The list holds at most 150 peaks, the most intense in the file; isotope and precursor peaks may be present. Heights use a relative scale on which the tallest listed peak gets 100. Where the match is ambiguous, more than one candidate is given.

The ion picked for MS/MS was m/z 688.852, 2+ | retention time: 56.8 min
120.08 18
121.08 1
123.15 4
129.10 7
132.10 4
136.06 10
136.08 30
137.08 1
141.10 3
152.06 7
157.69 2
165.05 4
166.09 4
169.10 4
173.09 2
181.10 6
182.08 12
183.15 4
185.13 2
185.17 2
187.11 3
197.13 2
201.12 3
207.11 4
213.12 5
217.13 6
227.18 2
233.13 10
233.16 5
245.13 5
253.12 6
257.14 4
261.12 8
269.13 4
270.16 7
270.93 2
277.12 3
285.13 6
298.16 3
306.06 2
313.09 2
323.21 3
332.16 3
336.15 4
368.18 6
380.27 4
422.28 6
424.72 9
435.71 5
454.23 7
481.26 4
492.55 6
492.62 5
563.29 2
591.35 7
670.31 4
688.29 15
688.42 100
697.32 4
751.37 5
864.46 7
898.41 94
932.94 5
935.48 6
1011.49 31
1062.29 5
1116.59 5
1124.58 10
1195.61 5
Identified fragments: 182.08 y1 +Y | 253.12 y2 +A | 261.12 b2 +YP | 332.16 b3 +A | 898.41 b9 | 1011.49 b10 +L | 1124.58 b11 +L | 1195.61 b12 +A | 233.13 a2 | 141.10 int. PA-CO | 169.10 int. PA | 185.13 int. LA | 201.12 int. LS | 227.18 int. LL | 136.08 imm(Y) | 137.08 imm(Y) M+1
Candidate: YPAGDLSGHLLAY
P(correct): 99%
Could also be: none close
Theoretical neutral mass: 1375.6772 Da
Share of listed intensity explained: 38%
Backbone bonds with an ion: 6 of 12
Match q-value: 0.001
Protein: Dolichyldiphosphatase 1 (DOLPP1, Q86YN1)
Position in protein: 23-35
Observed mass: 1375.689 Da

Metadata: The analysed material came from Homo sapiens. Sample conditions: strain: C1R.B*35:01; material: B-lymphoblastoid cells; genotype: transfected with HLA-B*35:01; treatment: uninfected; extract: HLA class I peptides immunopurified with W6/32 antibody; fraction: pool 5. Which protease was used? None; the peptides were measured undigested. Instrument: Q Exactive.